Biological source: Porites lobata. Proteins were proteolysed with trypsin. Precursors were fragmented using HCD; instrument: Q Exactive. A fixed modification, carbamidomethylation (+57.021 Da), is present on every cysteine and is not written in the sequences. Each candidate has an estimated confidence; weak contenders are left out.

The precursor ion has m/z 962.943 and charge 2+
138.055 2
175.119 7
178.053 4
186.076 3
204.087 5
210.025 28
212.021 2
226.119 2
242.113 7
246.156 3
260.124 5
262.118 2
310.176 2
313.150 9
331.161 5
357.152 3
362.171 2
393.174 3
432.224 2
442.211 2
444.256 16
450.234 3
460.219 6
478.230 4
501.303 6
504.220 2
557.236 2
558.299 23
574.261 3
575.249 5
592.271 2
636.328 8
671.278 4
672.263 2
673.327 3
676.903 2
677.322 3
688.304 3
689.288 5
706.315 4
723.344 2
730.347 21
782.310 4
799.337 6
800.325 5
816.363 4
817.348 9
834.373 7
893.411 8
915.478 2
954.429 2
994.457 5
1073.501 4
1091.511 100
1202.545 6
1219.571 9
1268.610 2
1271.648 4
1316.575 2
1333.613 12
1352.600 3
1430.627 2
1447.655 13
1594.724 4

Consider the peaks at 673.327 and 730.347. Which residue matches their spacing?
The residue matching the gap of 57.020 is glycine (G), residue mass 57.021.

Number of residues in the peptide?
Peptide length = 18 residues.

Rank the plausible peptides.
TGTAFNNQPTYGDNPTAR
Confidence: secure, 99%

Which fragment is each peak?
| m/z | ion |
|---|---|
| 1091.511 | y10 |
| 558.299 | y5 |
| 730.347 | y7 |
| 444.256 | y4 |
| 1447.655 | y13 |
| 1333.613 | y12 |
| 1219.571 | y11 |
| 313.150 | b4-H2O |
| 817.348 | b8-NH3 |
| 893.411 | y8 |
| 175.119 | y1 |
| 834.373 | b8 |
| 242.113 | b3-H2O |
| 1202.545 | y11-NH3 |
| 460.219 | b5-H2O |
| 575.249 | b6-NH3 |
| 689.288 | b7-NH3 |
| 994.457 | y9 |
| 331.161 | b4 |
| 260.124 | b3 |
| 1594.724 | y14 |
| 816.363 | b8-H2O |
| 1073.501 | y10-H2O |
| 478.230 | b5 |
| 706.315 | b7 |
| 246.156 | y2 |
| 450.234 | a5 |
| 688.304 | b7-H2O |
| 357.152 | internal-NNQ |
| 673.327 | y6 |
| 574.261 | b6-H2O |
| 262.118 | internal-FN |
| 1430.627 | y13-NH3 |
| 362.171 | internal-PTY |
| 592.271 | b6 |
| 954.429 | p-NH3²⁺ |
| 226.119 | internal-QP |
| 504.220 | internal-FNNQ |
| 1316.575 | y12-NH3 |